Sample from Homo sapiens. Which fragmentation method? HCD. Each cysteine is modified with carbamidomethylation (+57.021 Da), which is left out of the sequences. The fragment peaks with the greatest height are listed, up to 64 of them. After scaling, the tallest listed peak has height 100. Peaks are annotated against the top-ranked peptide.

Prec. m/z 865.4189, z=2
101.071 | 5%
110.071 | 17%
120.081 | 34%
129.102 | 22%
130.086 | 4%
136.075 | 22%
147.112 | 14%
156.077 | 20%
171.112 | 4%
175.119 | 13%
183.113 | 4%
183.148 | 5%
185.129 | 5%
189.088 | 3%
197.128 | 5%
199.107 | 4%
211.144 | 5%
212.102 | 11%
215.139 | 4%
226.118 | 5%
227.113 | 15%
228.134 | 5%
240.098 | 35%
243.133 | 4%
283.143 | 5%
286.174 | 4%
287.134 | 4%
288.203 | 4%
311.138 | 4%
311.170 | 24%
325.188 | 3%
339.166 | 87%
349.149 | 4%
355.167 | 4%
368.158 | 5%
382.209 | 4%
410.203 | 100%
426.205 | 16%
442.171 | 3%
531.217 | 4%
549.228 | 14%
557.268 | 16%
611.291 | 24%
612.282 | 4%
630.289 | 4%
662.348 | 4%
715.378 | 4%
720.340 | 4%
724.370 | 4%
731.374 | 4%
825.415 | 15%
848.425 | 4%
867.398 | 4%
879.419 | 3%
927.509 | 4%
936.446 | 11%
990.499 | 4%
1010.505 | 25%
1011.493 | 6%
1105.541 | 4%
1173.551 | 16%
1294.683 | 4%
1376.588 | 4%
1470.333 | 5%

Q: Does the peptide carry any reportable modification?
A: The answer is yes: cyclisation to pyroglutamate on the N-terminus.

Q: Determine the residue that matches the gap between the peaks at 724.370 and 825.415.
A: The interval measures 101.045 and matches threonine (T), residue mass 101.048.

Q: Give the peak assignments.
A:
156.077  y_1+ +H
227.113  y_2+ +A
355.167  y_3+ +Q
426.205  y_4+ +A
611.291  y_6+ +GQ
724.370  y_7+ +L
825.415  y_8+ +T
1010.505  y_10+ +GQ
1173.551  y_11+ +Y
240.098  b_2+ +[Gln->pyro-Glu]-QQ
339.166  b_3+ +V
410.203  b_4+ +A
557.268  b_5+ +F
720.340  b_6+ +Y
936.446  y_9-NH3+
212.102  a_2+
311.170  a_3+
382.209  a_4+
171.112  VA internal
197.128  TL-H2O internal
215.139  TL internal
228.134  QV internal
283.143  FY-CO internal
287.134  GQT internal
311.138  FY internal
349.149  YGQ internal
368.158  FYG internal
101.071  imm(Q)
110.071  imm(H)
120.081  imm(F)
136.075  imm(Y)

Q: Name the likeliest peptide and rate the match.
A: [Gln->pyro-Glu]-QQVAFYGQTLGQAQAH
Confidence in the match: 0.99

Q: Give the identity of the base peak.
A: m/z 410.203, ion b_4+, the first 4 residues (QQVA), charge 1+.

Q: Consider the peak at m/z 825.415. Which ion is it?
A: You are looking at y_8+ at m/z 825.415, which corresponds to the last 8 residues (TLGQAQAH), charge 1+.

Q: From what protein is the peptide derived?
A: Far upstream element-binding protein 3 (FUBP3, Q96I24), residues 553 to 568.

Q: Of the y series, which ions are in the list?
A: y1, y2, y3, y4, y6, y7, y8, y10 and y11.